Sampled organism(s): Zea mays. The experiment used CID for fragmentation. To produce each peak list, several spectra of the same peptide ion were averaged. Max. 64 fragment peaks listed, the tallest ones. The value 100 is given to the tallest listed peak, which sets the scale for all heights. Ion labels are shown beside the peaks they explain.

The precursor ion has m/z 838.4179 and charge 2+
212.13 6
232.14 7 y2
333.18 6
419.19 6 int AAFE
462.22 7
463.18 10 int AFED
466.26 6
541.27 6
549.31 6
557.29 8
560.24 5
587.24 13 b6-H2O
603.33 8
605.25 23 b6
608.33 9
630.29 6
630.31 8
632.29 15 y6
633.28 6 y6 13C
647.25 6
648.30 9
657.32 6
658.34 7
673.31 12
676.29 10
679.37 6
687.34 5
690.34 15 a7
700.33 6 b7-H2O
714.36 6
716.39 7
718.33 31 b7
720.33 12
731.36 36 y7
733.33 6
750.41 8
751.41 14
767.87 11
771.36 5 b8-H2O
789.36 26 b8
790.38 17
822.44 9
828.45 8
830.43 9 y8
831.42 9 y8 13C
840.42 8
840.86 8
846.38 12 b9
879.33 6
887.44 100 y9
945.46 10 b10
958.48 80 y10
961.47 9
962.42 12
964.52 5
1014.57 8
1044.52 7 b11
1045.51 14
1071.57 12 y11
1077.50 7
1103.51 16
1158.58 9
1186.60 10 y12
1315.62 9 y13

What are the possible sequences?
#1 AAAFEDIAGVVDDVAGR (confidence 99%)

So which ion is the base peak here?
m/z 887.44 is y9: the last 9 residues (GVVDDVAGR), charge 1+.

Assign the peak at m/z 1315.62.
m/z 1315.62 is labelled y13, which refers to the last 13 residues (EDIAGVVDDVAGR), charge 1+.

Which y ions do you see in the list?
y2, y6, y7, y8, y9, y10, y11, y12 and y13.

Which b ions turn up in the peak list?
b6, b7, b8, b9, b10 and b11.